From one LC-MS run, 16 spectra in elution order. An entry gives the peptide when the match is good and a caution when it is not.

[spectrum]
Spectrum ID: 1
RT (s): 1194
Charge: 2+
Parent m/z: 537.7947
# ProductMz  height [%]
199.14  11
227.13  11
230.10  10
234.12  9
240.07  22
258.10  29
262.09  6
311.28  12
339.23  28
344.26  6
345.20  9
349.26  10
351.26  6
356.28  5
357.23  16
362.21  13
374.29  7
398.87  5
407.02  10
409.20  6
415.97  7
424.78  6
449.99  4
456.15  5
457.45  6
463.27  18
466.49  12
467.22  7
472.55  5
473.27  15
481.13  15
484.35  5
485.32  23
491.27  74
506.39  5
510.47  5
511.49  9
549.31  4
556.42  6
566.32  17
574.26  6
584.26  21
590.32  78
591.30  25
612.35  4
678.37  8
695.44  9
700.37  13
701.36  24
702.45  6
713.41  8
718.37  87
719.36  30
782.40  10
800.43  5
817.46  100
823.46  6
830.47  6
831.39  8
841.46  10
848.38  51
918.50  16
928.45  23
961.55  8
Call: K[+27.9949]TVQVEQSK
Reliability: weak
Other possibilities: [+27.9949]-KTVQVEQSK, weak
These differ only in where the modification sits.
Peak assignments, taking the likeliest candidate: 230.10 [a2], 234.12 [y2], 240.07 [b2-H2O], 258.10 [b2], 339.23 [b3-H2O], 344.26 [y3-H2O], 345.20 [y3-NH3], 357.23 [b3], 362.21 [y3], 409.20 [y7++], 467.22 [b4-H2O], 473.27 [y4-H2O], 485.32 [b4], 491.27 [y4], 556.42 [a5], 566.32 [b5-H2O], 584.26 [b5], 590.32 [y5], 591.30 [y5 13C], 695.44 [b6-H2O], 700.37 [y6-H2O], 701.36 [y6-NH3], 702.45 [y6-NH3 13C], 713.41 [b6], 718.37 [y6], 719.36 [y6 13C], 800.43 [y7-NH3], 817.46 [y7], 823.46 [b7-H2O], 841.46 [b7], 918.50 [y8], 928.45 [b8]

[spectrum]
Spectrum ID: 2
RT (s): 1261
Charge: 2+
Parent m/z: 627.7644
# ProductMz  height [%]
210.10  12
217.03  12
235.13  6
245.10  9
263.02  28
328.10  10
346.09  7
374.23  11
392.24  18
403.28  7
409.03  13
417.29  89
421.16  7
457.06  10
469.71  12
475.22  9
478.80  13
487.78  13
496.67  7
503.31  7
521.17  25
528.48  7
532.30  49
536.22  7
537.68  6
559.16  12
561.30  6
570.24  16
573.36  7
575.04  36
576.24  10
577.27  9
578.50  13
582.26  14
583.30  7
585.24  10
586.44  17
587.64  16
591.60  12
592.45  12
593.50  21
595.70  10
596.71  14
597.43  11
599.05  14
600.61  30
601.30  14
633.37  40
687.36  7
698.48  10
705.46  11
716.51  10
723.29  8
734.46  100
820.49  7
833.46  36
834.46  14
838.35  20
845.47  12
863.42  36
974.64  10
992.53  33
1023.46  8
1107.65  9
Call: FDEETTN[+0.9840]GQGR
Reliability: very strong
Peak assignments: 235.13 [a2], 245.10 [b2-H2O], 263.02 [b2], 374.23 [b3-H2O], 392.24 [b3], 417.29 [y4], 496.67 [y9++], 503.31 [b4-H2O], 521.17 [b4], 532.30 [y5], 633.37 [y6], 723.29 [b6], 734.46 [y7], 820.49 [b7-H2O], 838.35 [b7], 845.47 [y8-H2O], 863.42 [y8], 992.53 [y9], 1023.46 [b9], 1107.65 [y10]

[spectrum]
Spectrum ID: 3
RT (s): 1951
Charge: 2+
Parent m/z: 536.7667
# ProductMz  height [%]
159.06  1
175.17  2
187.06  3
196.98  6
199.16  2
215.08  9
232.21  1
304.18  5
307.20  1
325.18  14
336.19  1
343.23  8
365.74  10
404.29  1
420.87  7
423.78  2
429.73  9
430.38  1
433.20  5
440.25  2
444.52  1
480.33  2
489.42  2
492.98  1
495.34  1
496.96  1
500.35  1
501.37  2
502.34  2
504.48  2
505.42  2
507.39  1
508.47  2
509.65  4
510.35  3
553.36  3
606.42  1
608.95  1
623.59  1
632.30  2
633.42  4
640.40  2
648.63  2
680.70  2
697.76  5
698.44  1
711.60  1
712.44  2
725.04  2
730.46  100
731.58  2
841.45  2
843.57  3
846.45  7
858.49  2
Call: [+27.9949]-SVQPISEER
Reliability: moderate
Other possibilities: S[+27.9949]VQPISEER, very weak
These differ only in where the modification sits.
Peak assignments, taking the likeliest candidate: 215.08 [b2], 304.18 [y2], 325.18 [b3-H2O], 343.23 [b3], 365.74 [y6++], 429.73 [y7++], 433.20 [y3], 502.34 [y4-H2O], 553.36 [b5], 633.42 [y5], 640.40 [b6], 712.44 [y6-H2O], 730.46 [y6], 731.58 [y6 13C]

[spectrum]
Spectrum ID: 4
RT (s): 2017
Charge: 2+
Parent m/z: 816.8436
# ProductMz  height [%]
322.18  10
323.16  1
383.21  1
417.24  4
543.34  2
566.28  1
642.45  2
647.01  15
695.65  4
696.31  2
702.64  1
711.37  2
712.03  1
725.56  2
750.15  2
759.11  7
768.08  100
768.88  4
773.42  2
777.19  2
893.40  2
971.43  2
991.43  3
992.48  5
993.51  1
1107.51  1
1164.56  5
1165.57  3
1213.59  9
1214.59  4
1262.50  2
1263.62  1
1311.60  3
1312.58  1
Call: IEKGDVS[+79.9663]EEEDFR
Reliability: strong
Peak assignments: 322.18 [y2], 543.34 [b5], 642.45 [b6], 647.01 [y11-H3PO4++], 711.37 [b7-H3PO4], 768.08 [prec-H3PO4++], 893.40 [y7-H3PO4], 991.43 [y7], 992.48 [y8-H3PO4], 993.51 [y8-H3PO4 13C], 1107.51 [y9-H3PO4], 1164.56 [y10-H3PO4], 1165.57 [y10-H3PO4 13C], 1213.59 [b11-H3PO4], 1214.59 [b11-H3PO4 13C], 1311.60 [b11], 1312.58 [b11 13C]

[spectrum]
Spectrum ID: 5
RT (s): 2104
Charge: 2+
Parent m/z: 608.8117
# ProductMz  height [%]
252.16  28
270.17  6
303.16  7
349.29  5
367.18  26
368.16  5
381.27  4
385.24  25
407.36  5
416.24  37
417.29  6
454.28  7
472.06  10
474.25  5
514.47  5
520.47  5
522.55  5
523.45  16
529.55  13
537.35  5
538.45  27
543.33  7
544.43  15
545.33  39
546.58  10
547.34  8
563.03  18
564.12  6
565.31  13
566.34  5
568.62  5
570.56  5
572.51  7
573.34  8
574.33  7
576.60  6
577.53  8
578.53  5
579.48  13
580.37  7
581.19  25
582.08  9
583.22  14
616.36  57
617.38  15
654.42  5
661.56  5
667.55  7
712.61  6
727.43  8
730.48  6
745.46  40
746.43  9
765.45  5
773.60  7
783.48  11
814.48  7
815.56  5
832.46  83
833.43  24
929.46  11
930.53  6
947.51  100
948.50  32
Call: [+27.9949]-LKDSEAELQR
Reliability: moderate
Other possibilities: LK[+27.9949]DSEAELQR, very weak
These differ only in where the modification sits.
Peak assignments, taking the likeliest candidate: 252.16 [b2-H2O], 270.17 [b2], 303.16 [y2], 367.18 [b3-H2O], 385.24 [b3], 416.24 [y3], 417.29 [y3 13C], 454.28 [b4-H2O], 474.25 [y8++], 538.45 [y9++], 545.33 [y4], 573.34 [a5], 583.22 [b5-H2O], 616.36 [y5], 617.38 [y5 13C], 654.42 [b6-H2O], 727.43 [y6-H2O], 745.46 [y6], 746.43 [y6 13C], 814.48 [y7-H2O], 832.46 [y7], 833.43 [y7 13C], 929.46 [y8-H2O], 947.51 [y8], 948.50 [y8 13C]

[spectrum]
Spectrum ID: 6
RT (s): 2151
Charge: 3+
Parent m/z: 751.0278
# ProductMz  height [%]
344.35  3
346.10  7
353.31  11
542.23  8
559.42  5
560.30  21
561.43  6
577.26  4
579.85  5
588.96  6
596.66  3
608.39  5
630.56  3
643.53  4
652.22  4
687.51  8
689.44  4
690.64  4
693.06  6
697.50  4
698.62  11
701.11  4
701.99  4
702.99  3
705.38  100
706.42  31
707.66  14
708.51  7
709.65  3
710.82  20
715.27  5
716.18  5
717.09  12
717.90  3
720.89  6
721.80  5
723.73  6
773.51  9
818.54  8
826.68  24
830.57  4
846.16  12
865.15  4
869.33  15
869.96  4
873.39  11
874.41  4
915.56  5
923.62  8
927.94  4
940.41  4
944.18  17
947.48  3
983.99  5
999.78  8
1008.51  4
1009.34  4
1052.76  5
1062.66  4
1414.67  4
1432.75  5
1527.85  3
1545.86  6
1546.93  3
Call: HPEPVPEEGSEDELPPQVHK as its M+1 isotope
Reliability: very strong
Peak assignments: 346.10 [b3-H2O], 353.31 [y6++], 542.23 [b5-H2O], 560.30 [b5], 561.43 [b5 13C], 608.39 [y5], 652.22 [b12++], 687.51 [y6-H2O], 705.38 [y6], 706.42 [y6 13C], 717.09 [b13++], 773.51 [b14++], 818.54 [y7], 846.16 [y15++], 915.56 [b8], 944.18 [y17++], 947.48 [y8], 983.99 [b18++], 999.78 [y18-H2O++], 1008.51 [y18++], 1052.76 [b19++], 1062.66 [y9], 1414.67 [b13-H2O], 1432.75 [b13], 1545.86 [b14], 1546.93 [b14 13C]

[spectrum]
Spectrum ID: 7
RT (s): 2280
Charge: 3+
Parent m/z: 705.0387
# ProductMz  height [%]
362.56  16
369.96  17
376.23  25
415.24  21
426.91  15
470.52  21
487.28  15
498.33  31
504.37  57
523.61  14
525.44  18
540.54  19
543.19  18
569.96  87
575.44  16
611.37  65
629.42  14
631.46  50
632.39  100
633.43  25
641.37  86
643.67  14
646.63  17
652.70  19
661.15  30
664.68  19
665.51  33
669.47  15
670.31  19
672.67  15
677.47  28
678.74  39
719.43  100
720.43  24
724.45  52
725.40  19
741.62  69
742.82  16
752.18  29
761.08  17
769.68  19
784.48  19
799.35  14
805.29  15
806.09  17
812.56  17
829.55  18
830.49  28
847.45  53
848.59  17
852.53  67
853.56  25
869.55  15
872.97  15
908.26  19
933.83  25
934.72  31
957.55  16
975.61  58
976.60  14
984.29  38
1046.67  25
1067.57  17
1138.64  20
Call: [+27.9949]-KAAAQLLQSQAQQSGAQQTK
Reliability: moderate
Peak assignments: 376.23 [y3], 426.91 [b8++], 470.52 [b9++], 487.28 [y4-NH3], 498.33 [b5], 504.37 [y4], 525.44 [b10-H2O++], 569.96 [b11++], 575.44 [y5], 611.37 [b6], 631.46 [y12++], 632.39 [y6], 633.43 [y6 13C], 719.43 [y7], 720.43 [y7 13C], 724.45 [b7], 725.40 [b7 13C], 741.62 [b14++], 752.18 [y14++], 761.08 [b15-H2O++], 830.49 [y8-NH3], 847.45 [y8], 848.59 [y8 13C], 852.53 [b8], 853.56 [b8 13C], 869.55 [b17++], 908.26 [y17++], 933.83 [b18++], 957.55 [y9-H2O], 975.61 [y9], 976.60 [y9 13C], 984.29 [b19++], 1046.67 [y10], 1067.57 [b10], 1138.64 [b11]

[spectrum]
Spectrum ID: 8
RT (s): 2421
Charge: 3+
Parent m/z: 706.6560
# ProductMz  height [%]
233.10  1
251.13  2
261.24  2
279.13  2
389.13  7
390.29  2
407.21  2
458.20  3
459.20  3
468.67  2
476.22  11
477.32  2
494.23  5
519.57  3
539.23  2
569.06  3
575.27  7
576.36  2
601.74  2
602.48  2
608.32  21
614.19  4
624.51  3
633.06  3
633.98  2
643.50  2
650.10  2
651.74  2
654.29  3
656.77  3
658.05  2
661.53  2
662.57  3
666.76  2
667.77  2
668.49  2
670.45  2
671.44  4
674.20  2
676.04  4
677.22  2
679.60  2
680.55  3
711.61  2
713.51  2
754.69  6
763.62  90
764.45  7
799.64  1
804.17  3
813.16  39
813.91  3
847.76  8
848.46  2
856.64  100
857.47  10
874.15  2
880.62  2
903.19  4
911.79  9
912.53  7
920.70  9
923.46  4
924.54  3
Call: [+27.9949]-SYQSVTC[+57.0215]QVTHEGHTVEK
Reliability: moderate
Other possibilities: S[+27.9949]YQSVTC[+57.0215]QVTHEGHTVEK, very weak
These differ only in where the modification sits.
Peak assignments, taking the likeliest candidate: 251.13 [a2], 389.13 [b3-H2O], 390.29 [b3-H2O 13C], 476.22 [y4], 477.32 [y4 13C], 494.23 [b4], 575.27 [b5-H2O], 576.36 [b5-H2O 13C], 608.32 [y16-H2O+++ or y16-NH3+++], 633.06 [y11++], 763.62 [y13++], 813.16 [y14++], 847.76 [y15-H2O++ or y15-NH3++], 856.64 [y15++], 911.79 [y16-H2O++ or y16-NH3++], 920.70 [y16++]

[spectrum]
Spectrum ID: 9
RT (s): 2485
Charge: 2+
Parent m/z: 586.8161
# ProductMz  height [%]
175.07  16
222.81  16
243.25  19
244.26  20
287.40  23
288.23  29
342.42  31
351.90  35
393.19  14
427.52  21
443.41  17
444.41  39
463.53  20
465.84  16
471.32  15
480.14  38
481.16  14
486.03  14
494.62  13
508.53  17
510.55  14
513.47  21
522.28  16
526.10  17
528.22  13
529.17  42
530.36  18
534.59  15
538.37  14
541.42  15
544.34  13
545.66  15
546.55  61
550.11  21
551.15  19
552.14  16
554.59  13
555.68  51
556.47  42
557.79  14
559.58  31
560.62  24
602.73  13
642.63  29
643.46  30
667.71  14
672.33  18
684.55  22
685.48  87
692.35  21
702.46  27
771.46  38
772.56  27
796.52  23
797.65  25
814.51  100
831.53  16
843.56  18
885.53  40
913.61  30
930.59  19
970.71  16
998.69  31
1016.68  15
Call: [+27.9949]-TLVEEERLR
Reliability: moderate
Other possibilities: T[+27.9949]LVEEERLR, very weak
These differ only in where the modification sits.
Peak assignments, taking the likeliest candidate: 175.07 [y1], 243.25 [b2], 287.40 [y4++], 288.23 [y2], 342.42 [b3], 351.90 [y5++], 444.41 [y3], 465.84 [y7++], 471.32 [b4], 685.48 [y5-NH3], 702.46 [y5], 814.51 [y6-NH3], 831.53 [y6], 885.53 [b7], 913.61 [y7-NH3], 930.59 [y7], 998.69 [b8]

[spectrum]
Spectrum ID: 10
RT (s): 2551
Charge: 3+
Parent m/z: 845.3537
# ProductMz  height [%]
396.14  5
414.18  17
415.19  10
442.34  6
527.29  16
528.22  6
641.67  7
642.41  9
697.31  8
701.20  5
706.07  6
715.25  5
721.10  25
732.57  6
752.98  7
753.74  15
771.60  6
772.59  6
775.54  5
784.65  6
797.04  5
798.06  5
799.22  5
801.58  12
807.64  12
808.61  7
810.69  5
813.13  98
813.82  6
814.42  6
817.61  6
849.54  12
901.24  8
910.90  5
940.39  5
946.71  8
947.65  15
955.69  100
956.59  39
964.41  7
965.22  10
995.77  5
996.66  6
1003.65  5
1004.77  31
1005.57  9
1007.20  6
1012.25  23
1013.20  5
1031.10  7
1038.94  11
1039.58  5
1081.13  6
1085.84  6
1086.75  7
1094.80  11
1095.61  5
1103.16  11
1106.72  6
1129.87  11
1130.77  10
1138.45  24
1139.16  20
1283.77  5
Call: MQAQM[+15.9949]QMQMQGGDTDSSTLGHHV
Reliability: very weak
Other possibilities: M[+15.9949]QAQMQMQMQGGDTDSSTLGHHV, very weak; MQAQMQM[+15.9949]QMQGGDTDSSTLGHHV, very weak; MQAQMQMQM[+15.9949]QGGDTDSSTLGHHV, very weak
These differ only in where the modification sits.
Peak assignments, taking the likeliest candidate: 527.29 [y10++], 771.60 [y15++], 849.54 [b15++], 901.24 [y17++], 965.22 [y18++], 1138.45 [y21++]

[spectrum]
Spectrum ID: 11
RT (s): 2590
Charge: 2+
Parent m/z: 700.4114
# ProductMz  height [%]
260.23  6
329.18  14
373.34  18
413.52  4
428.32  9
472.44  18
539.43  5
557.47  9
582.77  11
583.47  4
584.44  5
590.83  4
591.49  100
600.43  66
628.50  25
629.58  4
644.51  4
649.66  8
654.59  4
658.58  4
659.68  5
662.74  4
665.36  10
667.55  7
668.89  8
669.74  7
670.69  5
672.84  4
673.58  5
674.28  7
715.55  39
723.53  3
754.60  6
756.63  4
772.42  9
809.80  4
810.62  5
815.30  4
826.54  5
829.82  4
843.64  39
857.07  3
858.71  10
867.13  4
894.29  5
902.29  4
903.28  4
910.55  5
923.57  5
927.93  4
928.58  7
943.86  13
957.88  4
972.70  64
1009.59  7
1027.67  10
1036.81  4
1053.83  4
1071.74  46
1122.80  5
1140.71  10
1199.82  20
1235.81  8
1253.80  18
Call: TVQVEQSK[+27.9949]VLIK
Reliability: strong
Peak assignments: 260.23 [y2], 329.18 [b3], 373.34 [y3], 428.32 [b4], 472.44 [y4], 539.43 [b5-H2O], 557.47 [b5], 591.49 [y10-H2O++], 600.43 [y10++], 628.50 [y5], 629.58 [y5 13C], 667.55 [b6-H2O], 715.55 [y6], 754.60 [b7-H2O], 772.42 [b7], 826.54 [y7-NH3], 843.64 [y7], 910.55 [b8-H2O], 928.58 [b8], 972.70 [y8], 1009.59 [b9-H2O], 1027.67 [b9], 1071.74 [y9], 1122.80 [b10-H2O], 1140.71 [b10], 1199.82 [y10], 1235.81 [b11-H2O], 1253.80 [b11]

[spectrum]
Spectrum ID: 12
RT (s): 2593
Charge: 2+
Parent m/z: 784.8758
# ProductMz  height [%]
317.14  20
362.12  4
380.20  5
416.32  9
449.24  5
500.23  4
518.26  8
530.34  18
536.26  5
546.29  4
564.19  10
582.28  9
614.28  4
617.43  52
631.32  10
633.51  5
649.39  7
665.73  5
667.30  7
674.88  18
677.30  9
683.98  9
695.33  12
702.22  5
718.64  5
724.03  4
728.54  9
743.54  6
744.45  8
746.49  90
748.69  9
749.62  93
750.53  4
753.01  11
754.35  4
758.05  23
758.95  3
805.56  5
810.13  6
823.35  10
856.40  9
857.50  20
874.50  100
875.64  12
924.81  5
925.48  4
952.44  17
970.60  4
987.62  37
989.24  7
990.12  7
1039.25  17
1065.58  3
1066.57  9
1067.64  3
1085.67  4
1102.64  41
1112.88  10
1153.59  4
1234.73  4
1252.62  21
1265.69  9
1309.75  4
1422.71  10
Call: [+27.9949]-SSTYDLQESNVGLK
Reliability: weak
Other possibilities: S[+27.9949]STYDLQESNVGLK, very weak; SS[+27.9949]TYDLQESNVGLK, very weak
These differ only in where the modification sits.
Peak assignments, taking the likeliest candidate: 317.14 [y3], 416.32 [y4], 449.24 [b4-H2O], 530.34 [y5], 564.19 [b5-H2O], 582.28 [b5], 617.43 [y6], 633.51 [y11++], 667.30 [a6], 674.88 [y12-H2O++], 677.30 [b6-H2O], 683.98 [y12++], 695.33 [b6], 728.54 [y7-H2O], 746.49 [y7], 823.35 [b7], 857.50 [y8-NH3], 874.50 [y8], 875.64 [y8 13C], 952.44 [b8], 970.60 [y9-NH3], 987.62 [y9], 1085.67 [y10-NH3], 1102.64 [y10], 1153.59 [b10], 1252.62 [b11], 1265.69 [y11], 1309.75 [b12], 1422.71 [b13]

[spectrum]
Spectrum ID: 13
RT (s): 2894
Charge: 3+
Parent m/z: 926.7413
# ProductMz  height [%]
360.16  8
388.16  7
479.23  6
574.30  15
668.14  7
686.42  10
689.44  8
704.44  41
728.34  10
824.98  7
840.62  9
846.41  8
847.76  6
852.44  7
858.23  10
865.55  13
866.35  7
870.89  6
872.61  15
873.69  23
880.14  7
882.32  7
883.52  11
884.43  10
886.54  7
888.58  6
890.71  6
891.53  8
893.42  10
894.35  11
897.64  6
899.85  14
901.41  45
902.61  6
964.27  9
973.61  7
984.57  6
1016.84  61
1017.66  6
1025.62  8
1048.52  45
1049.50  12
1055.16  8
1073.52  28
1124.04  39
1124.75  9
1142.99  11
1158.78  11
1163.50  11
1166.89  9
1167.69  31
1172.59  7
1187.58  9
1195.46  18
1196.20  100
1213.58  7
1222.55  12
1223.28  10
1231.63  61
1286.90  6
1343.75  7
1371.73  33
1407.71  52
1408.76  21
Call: MGQAGSTISN[+0.9840]SHAQPFDFPDDNQNAK
Reliability: moderate
Other possibilities: MGQAGSTISNSHAQ[+0.9840]PFDFPDDNQNAK, very weak
These differ only in where the modification sits.
Peak assignments, taking the likeliest candidate: 360.16 [a4], 388.16 [b4], 574.30 [y5], 686.42 [b14++], 689.44 [y6], 704.44 [y12++], 728.34 [b8-H2O], 872.61 [y15++], 901.41 [y8], 973.61 [y17++], 1016.84 [y18++], 1048.52 [y9], 1049.50 [y9 13C], 1073.52 [y19++], 1124.04 [y20++], 1158.78 [y21-H2O++], 1163.50 [y10], 1167.69 [y21++], 1172.59 [b12], 1196.20 [y22++], 1222.55 [y23-H2O++], 1231.63 [y23++], 1371.73 [b14], 1407.71 [y12], 1408.76 [y12 13C]

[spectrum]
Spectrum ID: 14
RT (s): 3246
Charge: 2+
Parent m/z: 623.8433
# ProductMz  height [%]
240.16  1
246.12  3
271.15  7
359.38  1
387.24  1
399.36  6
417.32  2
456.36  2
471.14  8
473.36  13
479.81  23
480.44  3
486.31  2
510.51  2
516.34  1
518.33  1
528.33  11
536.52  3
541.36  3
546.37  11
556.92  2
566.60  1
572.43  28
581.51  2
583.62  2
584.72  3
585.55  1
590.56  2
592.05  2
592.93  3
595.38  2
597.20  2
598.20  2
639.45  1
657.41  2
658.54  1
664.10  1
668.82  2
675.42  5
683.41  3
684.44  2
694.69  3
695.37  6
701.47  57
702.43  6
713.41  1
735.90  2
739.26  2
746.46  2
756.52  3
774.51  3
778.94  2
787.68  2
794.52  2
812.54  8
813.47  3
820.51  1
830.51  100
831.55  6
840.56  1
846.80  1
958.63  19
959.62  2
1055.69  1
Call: [+27.9949]-FLKEEVNIAR
Reliability: strong
Peak assignments: 246.12 [y2], 271.15 [b2-H2O], 399.36 [b3-H2O], 417.32 [b3], 456.36 [y4-NH3], 473.36 [y4], 479.81 [y8++], 528.33 [b4-H2O], 536.52 [y9++], 546.37 [b4], 572.43 [y5], 657.41 [b5-H2O], 675.42 [b5], 683.41 [y6-H2O], 701.47 [y6], 702.43 [y6 13C], 756.52 [b6-H2O], 774.51 [b6], 812.54 [y7-H2O], 830.51 [y7], 831.55 [y7 13C], 958.63 [y8], 959.62 [y8 13C]

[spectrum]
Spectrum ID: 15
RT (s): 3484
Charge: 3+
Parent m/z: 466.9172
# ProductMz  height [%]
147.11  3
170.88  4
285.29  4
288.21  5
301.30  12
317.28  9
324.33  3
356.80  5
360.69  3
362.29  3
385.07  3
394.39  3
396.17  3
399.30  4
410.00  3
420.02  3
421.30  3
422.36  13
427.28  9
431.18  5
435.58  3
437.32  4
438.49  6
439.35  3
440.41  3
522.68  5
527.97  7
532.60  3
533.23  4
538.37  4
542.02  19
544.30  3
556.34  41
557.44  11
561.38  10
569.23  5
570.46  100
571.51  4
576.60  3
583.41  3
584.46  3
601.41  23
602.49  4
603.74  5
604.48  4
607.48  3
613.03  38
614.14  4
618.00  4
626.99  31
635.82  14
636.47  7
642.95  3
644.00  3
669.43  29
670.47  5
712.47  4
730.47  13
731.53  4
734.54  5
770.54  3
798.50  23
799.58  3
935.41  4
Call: [+27.9949]-IREEIEHFGIK
Reliability: strong
Peak assignments: 147.11 [y1], 301.30 [y5++], 317.28 [y3], 399.30 [a3], 422.36 [y7++], 427.28 [b3], 538.37 [b4-H2O], 542.02 [b8++], 556.34 [b4], 557.44 [b4 13C], 561.38 [b9-H2O++], 570.46 [b9++], 601.41 [y5], 602.49 [y5 13C], 626.99 [b10++], 669.43 [b5], 670.47 [b5 13C], 712.47 [y6-H2O], 730.47 [y6], 731.53 [y6 13C], 798.50 [b6], 799.58 [b6 13C]

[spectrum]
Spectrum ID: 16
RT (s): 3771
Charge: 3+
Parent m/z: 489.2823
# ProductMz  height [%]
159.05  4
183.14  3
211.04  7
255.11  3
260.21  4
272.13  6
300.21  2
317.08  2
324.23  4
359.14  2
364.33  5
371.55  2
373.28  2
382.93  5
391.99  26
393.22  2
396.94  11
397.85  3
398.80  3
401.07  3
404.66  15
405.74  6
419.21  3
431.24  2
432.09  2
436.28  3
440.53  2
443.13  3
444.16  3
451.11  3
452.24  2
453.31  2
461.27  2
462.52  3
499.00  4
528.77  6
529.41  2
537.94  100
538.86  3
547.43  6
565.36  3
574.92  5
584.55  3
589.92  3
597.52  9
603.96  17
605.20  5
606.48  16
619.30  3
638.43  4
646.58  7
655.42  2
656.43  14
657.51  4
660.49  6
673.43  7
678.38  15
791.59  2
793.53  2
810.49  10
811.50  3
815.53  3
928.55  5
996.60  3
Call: [+27.9949]-LLHPPSHWPLIK
Reliability: strong
Peak assignments: 159.05 [imm W], 255.11 [b2], 260.21 [y2], 364.33 [a3], 373.28 [y3], 396.94 [b7-H2O++ or b10-H2O+++], 404.66 [y10+++], 537.94 [y9++], 547.43 [b9++], 597.52 [y10-H2O++], 603.96 [b10++], 606.48 [y10++], 638.43 [y5-H2O], 655.42 [b6-H2O], 656.43 [y5], 657.51 [y5 13C], 660.49 [b11++], 673.43 [b6], 793.53 [y6], 810.49 [b7], 811.50 [b7 13C], 996.60 [b8]

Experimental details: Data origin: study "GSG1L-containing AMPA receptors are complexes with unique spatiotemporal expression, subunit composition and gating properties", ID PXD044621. Species of origin: Rattus norvegicus. Conditions of this sample: material: brain membranes; extract: affinity purified protein complexes, in-gel tryptic digest. The digest was prepared with trypsin. The measurements were made on LTQ Orbitrap Elite. Fragment masses are of low resolution, good to about 0.5 m/z.